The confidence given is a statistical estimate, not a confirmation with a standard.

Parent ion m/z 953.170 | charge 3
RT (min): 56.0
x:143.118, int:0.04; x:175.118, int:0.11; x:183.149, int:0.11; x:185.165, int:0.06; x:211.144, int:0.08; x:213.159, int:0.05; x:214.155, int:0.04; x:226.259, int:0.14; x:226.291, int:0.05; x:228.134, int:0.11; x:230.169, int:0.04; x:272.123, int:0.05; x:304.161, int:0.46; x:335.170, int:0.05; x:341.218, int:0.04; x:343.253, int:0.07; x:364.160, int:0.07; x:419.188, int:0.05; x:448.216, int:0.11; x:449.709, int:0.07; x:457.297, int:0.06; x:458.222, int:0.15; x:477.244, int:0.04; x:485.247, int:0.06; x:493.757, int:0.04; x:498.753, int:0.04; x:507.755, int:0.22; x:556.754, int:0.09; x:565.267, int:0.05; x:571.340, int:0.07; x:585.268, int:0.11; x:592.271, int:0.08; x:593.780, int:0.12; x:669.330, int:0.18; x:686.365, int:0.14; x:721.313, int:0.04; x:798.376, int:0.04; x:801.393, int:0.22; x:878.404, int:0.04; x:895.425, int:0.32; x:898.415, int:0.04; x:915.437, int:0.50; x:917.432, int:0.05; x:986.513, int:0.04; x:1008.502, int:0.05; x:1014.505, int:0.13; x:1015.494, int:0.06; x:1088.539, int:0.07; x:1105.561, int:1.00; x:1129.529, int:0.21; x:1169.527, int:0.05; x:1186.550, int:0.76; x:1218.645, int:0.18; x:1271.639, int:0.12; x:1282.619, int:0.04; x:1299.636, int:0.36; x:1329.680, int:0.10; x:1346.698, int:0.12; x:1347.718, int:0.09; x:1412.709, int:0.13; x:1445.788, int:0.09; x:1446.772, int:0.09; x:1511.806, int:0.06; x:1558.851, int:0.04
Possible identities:
- (+229.16)-LNNDDNVDGLLVQLPLPEHIDER - 0.99
Calculated monoisotopic mass: 2856.4820 Da | Matched intensity: 80% | From protein: Bifunctional methylenetetrahydrofolate dehydrogenase/cyclohydrolase, mitochondrial (MTHFD2, P13995) | Order taken from the database: H19-I20
Ion assignments:
x:143.118, int:0.04, assignment:?; x:175.118, int:0.11, assignment:y1+; x:183.149, int:0.11, assignment:internal-LP-CO; x:185.165, int:0.06, assignment:internal-LV-CO; x:211.144, int:0.08, assignment:internal-LP; x:213.159, int:0.05, assignment:internal-LV; x:214.155, int:0.04, assignment:?; x:226.259, int:0.14, assignment:?; x:226.291, int:0.05, assignment:?; x:228.134, int:0.11, assignment:internal-VQ; x:230.169, int:0.04, assignment:intact tag; x:272.123, int:0.05, assignment:internal-VDG; x:304.161, int:0.46, assignment:y2+; x:335.170, int:0.05, assignment:y5++; x:341.218, int:0.04, assignment:internal-LVQ; x:343.253, int:0.07, assignment:b1+; x:364.160, int:0.07, assignment:internal-PEH; x:419.188, int:0.05, assignment:y3+; x:448.216, int:0.11, assignment:y7++; x:449.709, int:0.07, assignment:?; x:457.297, int:0.06, assignment:b2+; x:458.222, int:0.15, assignment:?; x:477.244, int:0.04, assignment:internal-LPEH; x:485.247, int:0.06, assignment:?; x:493.757, int:0.04, assignment:?; x:498.753, int:0.04, assignment:?; x:507.755, int:0.22, assignment:?; x:556.754, int:0.09, assignment:?; x:565.267, int:0.05, assignment:?; x:571.340, int:0.07, assignment:b3+; x:585.268, int:0.11, assignment:?; x:592.271, int:0.08, assignment:internal-PEHID; x:593.780, int:0.12, assignment:?; x:669.330, int:0.18, assignment:y5+; x:686.365, int:0.14, assignment:b4+; x:721.313, int:0.04, assignment:internal-PEHIDE; x:798.376, int:0.04, assignment:y6+; x:801.393, int:0.22, assignment:b5+; x:878.404, int:0.04, assignment:y7-NH3+; x:895.425, int:0.32, assignment:y7+; x:898.415, int:0.04, assignment:b6-NH3+; x:915.437, int:0.50, assignment:b6+; x:917.432, int:0.05, assignment:?; x:986.513, int:0.04, assignment:a7+; x:1008.502, int:0.05, assignment:y8+; x:1014.505, int:0.13, assignment:b7+; x:1015.494, int:0.06, assignment:?; x:1088.539, int:0.07, assignment:y9-NH3+; x:1105.561, int:1.00, assignment:y9+; x:1129.529, int:0.21, assignment:b8+; x:1169.527, int:0.05, assignment:b9-NH3+; x:1186.550, int:0.76, assignment:b9+; x:1218.645, int:0.18, assignment:y10+; x:1271.639, int:0.12, assignment:a10+; x:1282.619, int:0.04, assignment:b10-NH3+; x:1299.636, int:0.36, assignment:b10+; x:1329.680, int:0.10, assignment:y11-NH3+; x:1346.698, int:0.12, assignment:y11+; x:1347.718, int:0.09, assignment:?; x:1412.709, int:0.13, assignment:b11+; x:1445.788, int:0.09, assignment:?; x:1446.772, int:0.09, assignment:?; x:1511.806, int:0.06, assignment:?; x:1558.851, int:0.04, assignment:y13+

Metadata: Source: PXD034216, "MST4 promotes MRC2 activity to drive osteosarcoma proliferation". Sample: Homo sapiens. The sample: strain: SaOS-2; material: osteosarcoma cells; tmt mix: MST4 overexpression and empty vector control, three replicates each. Enzyme used for proteolysis: trypsin. MS instrument: Orbitrap Fusion | fragmentation: HCD.